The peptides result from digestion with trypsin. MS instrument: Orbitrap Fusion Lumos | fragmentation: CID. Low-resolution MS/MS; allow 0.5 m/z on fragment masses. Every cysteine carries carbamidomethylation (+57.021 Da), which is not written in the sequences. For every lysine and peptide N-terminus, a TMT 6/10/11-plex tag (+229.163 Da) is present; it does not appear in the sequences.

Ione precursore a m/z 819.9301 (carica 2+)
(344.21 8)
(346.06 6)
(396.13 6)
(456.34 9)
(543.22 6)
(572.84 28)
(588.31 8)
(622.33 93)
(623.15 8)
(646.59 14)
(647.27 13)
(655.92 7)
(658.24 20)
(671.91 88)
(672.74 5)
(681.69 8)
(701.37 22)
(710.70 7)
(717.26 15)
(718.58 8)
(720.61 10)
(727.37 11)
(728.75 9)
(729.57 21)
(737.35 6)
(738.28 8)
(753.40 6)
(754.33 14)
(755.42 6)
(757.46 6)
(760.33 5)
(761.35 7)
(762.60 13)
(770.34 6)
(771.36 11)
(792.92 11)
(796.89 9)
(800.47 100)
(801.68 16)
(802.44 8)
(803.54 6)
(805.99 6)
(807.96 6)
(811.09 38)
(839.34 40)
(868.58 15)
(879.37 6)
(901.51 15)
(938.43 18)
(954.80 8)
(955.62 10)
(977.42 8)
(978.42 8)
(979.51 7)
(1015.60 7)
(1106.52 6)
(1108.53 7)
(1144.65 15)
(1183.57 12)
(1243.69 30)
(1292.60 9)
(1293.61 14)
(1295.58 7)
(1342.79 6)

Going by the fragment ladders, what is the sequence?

Precursor (2+) at m/z 819.9301: neutral mass 1637.846 Da.

The y ladder begins at 19.018 (water plus a proton) and is read from the C-terminus:
y(n) 396.13: +377.11 = a gap, left open
y(n) 738.28: +342.15 = perhaps R + W (order unknown)
y(n) 839.34: +101.06 = T
y(n) 938.43: +99.09 = V
y(n) 1295.58: +357.15 = a mass that would fit K(+229.16)
Last y -> MH+ (whole peptide): 343.27 = N with the terminal +229.16

Here is the b series, read from the N-terminus and starting from a proton (1.007):
b1 344.21: +343.20 = N with the terminal +229.16
b3 588.31: +244.10 = perhaps D + E, or F + P, or L/I + M, or M(+15.99) + P (order unknown)
b4 701.37: +113.06 = L/I
b5 800.47: +99.10 = V
b6 901.51: +101.04 = T
b7 1015.60: +114.09 = N
b8 1144.65: +129.05 = E
b9 1243.69: +99.04 = V
b10 1342.79: +99.10 = V
What is left from the last b ion to MH+ less water: 278.05 = perhaps D + Y, or F + M, or M + M(+15.99) (order unknown)

The steps fix N<244.10>LVTNEVV<278.05>, where a mass stands for residues that they leave open. Any L could be I.

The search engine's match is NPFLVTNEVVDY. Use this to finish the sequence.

Gap 244.10 -> PF (244.121)
Gap 278.05 -> DY (278.090)
Total: 1637.850 Da calculated, 1637.846 Da from the precursor.

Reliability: 99%
Ion assignments:
* 800.47 = b5
* 839.34 = y7
* 811.09 = precursor-H2O²⁺
* 1243.69 = b9
* 701.37 = b4
* 938.43 = y8
* 901.51 = b6
* 1144.65 = b8
* 588.31 = b3
* 738.28 = y6
* 344.21 = b1
* 1015.60 = b7
* 1295.58 = y11
* 1342.79 = b10
* 396.13 = y3